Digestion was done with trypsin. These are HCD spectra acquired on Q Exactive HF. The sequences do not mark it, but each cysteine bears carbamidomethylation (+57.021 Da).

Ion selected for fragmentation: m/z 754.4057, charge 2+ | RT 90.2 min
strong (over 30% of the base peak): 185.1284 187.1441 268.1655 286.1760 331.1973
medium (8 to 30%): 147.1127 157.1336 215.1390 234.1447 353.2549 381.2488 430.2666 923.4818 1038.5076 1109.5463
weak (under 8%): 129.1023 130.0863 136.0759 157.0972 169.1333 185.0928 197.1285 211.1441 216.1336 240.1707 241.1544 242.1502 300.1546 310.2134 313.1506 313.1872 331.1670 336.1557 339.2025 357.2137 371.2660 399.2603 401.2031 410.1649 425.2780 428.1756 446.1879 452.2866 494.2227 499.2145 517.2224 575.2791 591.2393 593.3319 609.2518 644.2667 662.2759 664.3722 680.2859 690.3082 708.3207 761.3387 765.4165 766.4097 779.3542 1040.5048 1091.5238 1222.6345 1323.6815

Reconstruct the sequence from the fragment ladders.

Precursor m/z 754.4057, charge 2+, neutral mass 1506.797 Da.

The y series goes from the C-terminus, and its starting value is water plus a proton (19.018):
y1 147.1127: +128.0949 = K
y2 234.1447: +87.0320 = S
y3 331.1973: +97.0526 = P
y4 430.2666: +99.0693 = V
y5 593.3319: +163.0653 = Y
y6 664.3722: +71.0403 = A
y7 765.4165: +101.0443 = T
y9 923.4818: +158.0653 = maybe A + S, or G + T; order not shown
y10 1038.5076: +115.0258 = D
y11 1109.5463: +71.0387 = A
y12 1222.6345: +113.0882 = L/I
y13 1323.6815: +101.0470 = T
Remaining mass between the last y ion and MH+: 184.12 = maybe A + L/I; order not shown

b-ion ladder, read starting at the N-terminus, from a single proton (1.007):
b2 185.1284: +184.1211 = maybe A + L/I; order not shown
b3 286.1760: +101.0476 = T
b4 399.2603: +113.0843 = L/I

So far the sequence reads [184.1211 Da]TLAD[158.0653 Da]TAYVPSK, with masses in place of the unread parts. Leu and Ile weigh the same, so both are written L.

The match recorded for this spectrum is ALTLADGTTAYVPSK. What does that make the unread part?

184.1211 = AL (calculated 184.121)
158.0653 = GT (calculated 158.069)
Peptide mass: 1506.793 Da (calculated).

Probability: 99%
Interpreted peaks:
ion	m/z
y1	147.1127
y2	234.1447
y3	331.1973
y4	430.2666
y5	593.3319
y6	664.3722
y7	765.4165
y9	923.4818
y10	1038.5076
y11	1109.5463
y12	1222.6345
y13	1323.6815
b2	185.1284
b3	286.1760
b4	399.2603
y1-H2O	129.1023
y1-NH3	130.0863
y2-H2O	216.1336
y3-H2O	313.1872
b3-H2O	268.1655
b4-H2O	381.2488
b5-H2O	452.2866
a2	157.1336
a4	371.2660
int(PS-CO)	157.0972
int(VP-CO)	169.1333
int(PS)	185.0928
int(LT-CO)	187.1441
int(VP)	197.1285
int(LT)	215.1390
int(LAD)	300.1546
int(TAY)	336.1557
int(TLAD)	401.2031
Imm-Y	136.0759